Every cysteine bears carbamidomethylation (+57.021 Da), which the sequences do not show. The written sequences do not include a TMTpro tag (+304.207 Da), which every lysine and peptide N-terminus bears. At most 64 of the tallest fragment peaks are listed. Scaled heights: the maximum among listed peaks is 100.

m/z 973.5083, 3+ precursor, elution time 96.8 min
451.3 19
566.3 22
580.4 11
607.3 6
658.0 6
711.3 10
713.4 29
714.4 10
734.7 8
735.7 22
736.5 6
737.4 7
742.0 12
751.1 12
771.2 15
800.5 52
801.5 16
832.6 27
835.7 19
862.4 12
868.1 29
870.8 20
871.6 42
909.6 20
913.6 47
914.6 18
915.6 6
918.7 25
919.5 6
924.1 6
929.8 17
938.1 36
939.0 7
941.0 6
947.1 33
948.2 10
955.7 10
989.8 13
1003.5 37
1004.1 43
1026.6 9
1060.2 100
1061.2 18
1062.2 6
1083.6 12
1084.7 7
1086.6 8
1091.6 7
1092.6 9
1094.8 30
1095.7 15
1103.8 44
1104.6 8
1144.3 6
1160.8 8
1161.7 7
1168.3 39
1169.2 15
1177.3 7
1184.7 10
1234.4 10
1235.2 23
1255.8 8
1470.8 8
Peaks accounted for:
451.3 y1 +K
566.3 y2 +D
713.4 y3 +F
800.5 y4 +S
913.6 y5 +L
1026.6 y6 +I
1083.6 y7 +G
1184.7 y8 +T
1255.8 y9 +A
607.3 b8 2+
658.0 b9 2+ +T
751.1 b10 2+ +W
832.6 b11 2+ +Y
868.1 b12 2+ +A
918.7 b13 2+ +T
947.1 b14 2+ +G
1003.5 b15 2+ +I
1060.2 b16 2+ +L
1103.8 b17 2+ +S
1177.3 b18 2+ +F
742.0 b10-H2O 2+
909.6 b13-H2O 2+
938.1 b14-H2O 2+
1094.8 b17-H2O 2+
1168.3 b18-H2O 2+
714.4 y3 13C
801.5 y4 13C
914.6 y5 13C
1084.7 y7 13C
Candidate peptides:
1. AVHDLEEDTWYATGILSFDK: 0.99
PTMs: only the fixed ones | Error: +1.2 ppm | Specificity: one end was not made by the enzyme | Order not fixed by the main ion series: A1-D8

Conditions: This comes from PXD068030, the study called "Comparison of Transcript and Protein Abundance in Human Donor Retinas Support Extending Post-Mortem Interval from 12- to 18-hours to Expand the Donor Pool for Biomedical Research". Organism of origin: Homo sapiens. Experimental condition: material: retina (macular punch inferior to fovea); mixed in multiplex: post-mortem interval 12 h and 18 h, 7 donors; fraction: high pH fraction 27% acetonitrile. Cleaved with trypsin. Run on Orbitrap Eclipse, fragmented with CID. Fragment masses are of low resolution, good to about 0.5 m/z.